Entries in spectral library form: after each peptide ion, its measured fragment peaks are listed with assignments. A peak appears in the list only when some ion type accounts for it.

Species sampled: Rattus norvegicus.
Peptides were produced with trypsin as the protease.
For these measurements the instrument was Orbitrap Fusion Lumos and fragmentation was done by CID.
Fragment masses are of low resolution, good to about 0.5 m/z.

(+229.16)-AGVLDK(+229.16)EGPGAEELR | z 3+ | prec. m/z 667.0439
288.20;43 "y2"
301.25;5 "b1"
417.30;11 "y3"
457.26;10 "b3"
521.94;18 "b6^2"
570.41;7 "b4"
586.56;66 "b7^2"
614.80;20 "b8^2"
657.87;97 "y10^2"
661.00;18 "parent-H2O^3"
685.44;79 "b5"
686.43;28 "b5 iso1"
692.19;15 "b10^2"
727.63;20 "b11^2"
771.62;16 "y7 or y12^2"
791.95;28 "b12^2"
821.64;5 "y13^2"
828.41;30 "y8"
829.45;13 "y8 iso1"
850.21;23 "y14^2"
856.46;100 "b13^2"
912.83;17 "b14^2"
Assignment confidence: firm, 99%

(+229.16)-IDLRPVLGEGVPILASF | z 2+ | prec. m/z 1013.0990
458.32;36 "b2"
459.31;11 "b2 iso1"
647.40;19 "y6"
648.37;10 "y6 iso1"
690.23;26 "b11^2"
727.47;8 "b4"
738.64;19 "b12^2"
795.29;52 "b13^2"
851.52;30 "b14^2"
887.45;100 "b15^2"
931.05;50 "b16^2"
1036.72;8 "b7"
1037.80;5 "b7 iso1"
1222.82;7 "b9"
1350.92;9 "a11"
1378.88;40 "b11"
1567.98;23 "y15"
1589.15;5 "b13"
1590.05;6 "b13 iso1"
1684.05;6 "b14-H2O"
Assignment confidence: firm, 99%

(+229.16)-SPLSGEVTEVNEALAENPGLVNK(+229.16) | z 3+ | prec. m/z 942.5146
376.32;9 "y1"
490.37;36 "y2"
491.45;7 "y2 iso1"
589.42;25 "y3"
590.40;7 "y3 iso1"
702.48;20 "y4"
736.67;52 "b12^2"
759.50;13 "y5"
772.11;85 "b13^2"
800.50;7 "b6"
819.74;8 "b14-H2O^2"
828.48;54 "b14^2"
838.61;8 "y6-H2O"
856.57;100 "y6"
857.57;31 "y6 iso1"
863.98;39 "b15^2"
899.60;24 "b7"
900.58;7 "b7 iso1"
919.72;7 "b16-H2O^2"
928.77;15 "b16^2"
970.65;47 "y7"
971.62;17 "y7 iso1"
985.54;10 "b17^2"
1000.68;11 "b8"
1034.16;8 "b18^2"
1062.82;12 "b19^2"
1082.69;9 "y8-NH3"
1099.70;33 "y8"
1100.71;12 "y8 iso1"
1119.26;55 "b20^2"
1129.63;18 "b9"
1130.74;9 "b9 iso1"
1153.73;7 "y9-NH3"
1159.91;11 "b21-H2O^2"
1168.64;16 "b21^2"
1170.67;20 "y9"
1171.77;8 "y9 iso1"
1228.73;31 "b10"
1229.67;14 "b10 iso1"
1471.80;8 "b12"
1542.84;8 "b13"
1655.98;11 "b14"
1656.98;7 "b14 iso1"
1970.04;7 "b17"
1971.09;7 "b17 iso1"
Assignment confidence: firm, 99%